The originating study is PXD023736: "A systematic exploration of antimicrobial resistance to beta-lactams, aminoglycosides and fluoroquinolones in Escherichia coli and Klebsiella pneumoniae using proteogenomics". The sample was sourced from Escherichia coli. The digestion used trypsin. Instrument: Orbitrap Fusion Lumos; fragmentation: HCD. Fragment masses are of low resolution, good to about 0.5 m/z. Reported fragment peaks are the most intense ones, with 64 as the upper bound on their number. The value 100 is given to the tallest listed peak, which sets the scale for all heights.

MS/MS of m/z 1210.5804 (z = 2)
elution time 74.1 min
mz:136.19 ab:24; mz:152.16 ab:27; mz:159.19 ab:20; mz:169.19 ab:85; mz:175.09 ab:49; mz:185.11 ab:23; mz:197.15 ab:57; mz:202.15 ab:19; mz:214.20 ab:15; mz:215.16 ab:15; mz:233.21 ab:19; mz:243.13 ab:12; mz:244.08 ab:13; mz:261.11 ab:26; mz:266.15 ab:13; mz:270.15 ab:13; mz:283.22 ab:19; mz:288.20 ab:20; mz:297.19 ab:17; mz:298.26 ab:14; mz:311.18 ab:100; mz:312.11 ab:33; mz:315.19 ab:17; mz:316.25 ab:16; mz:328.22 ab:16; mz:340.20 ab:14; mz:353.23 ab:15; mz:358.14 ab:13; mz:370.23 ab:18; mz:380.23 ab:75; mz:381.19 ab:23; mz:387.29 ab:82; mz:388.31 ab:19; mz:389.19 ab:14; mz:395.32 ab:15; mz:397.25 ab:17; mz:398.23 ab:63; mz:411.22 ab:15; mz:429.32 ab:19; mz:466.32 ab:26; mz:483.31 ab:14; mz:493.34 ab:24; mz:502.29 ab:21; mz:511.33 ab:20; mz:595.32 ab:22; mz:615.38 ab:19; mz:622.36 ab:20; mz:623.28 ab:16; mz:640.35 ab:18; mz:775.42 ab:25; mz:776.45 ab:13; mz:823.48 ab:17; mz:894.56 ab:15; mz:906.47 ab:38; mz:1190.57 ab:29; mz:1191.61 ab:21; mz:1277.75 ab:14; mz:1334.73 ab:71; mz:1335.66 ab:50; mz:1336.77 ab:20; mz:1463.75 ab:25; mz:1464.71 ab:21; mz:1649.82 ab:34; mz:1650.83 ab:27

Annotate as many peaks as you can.
175.09 is y1 +R, 288.20 is y2 +L, 387.29 is y3 +V, 502.29 is y4 +D, 615.38 is y5 +L, 775.42 is y6 +C[+57.0215], 906.47 is y7 +M, 1190.57 is y10 +GNI, 1277.75 is y11 +S, 1334.73 is y12 +G, 1463.75 is y13 +E, 1649.82 is y14 +W, 261.11 is b2 +EM, 358.14 is b3 +P, 270.15 is y2-H2O, 370.23 is y3-NH3, 243.13 is b2-H2O, 244.08 is b2-NH3, 340.20 is b3-H2O, 640.35 is b6-H2O, 233.21 is a2, 429.32 is a4, 159.19 is W immonium, 388.31 is y3 13C, 776.45 is y6 13C, 1191.61 is y10 13C, 1335.66 is y12 13C, 1464.71 is y13 13C, 1650.83 is y14 13C

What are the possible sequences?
{"EMPVNSIWEGSGNIMC[+57.0215]LDVLR": "very strong, 99%"}

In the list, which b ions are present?
b2 and b3.

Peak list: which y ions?
y1, y2, y3, y4, y5, y6, y7, y10, y11, y12, y13 and y14.

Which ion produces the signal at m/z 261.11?
What appears at m/z 261.11 is b2, namely the first 2 residues (EM), charge 1+.

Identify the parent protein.
Putative acyl-CoA dehydrogenase AidB (aidB, P33224), residues 417 to 437.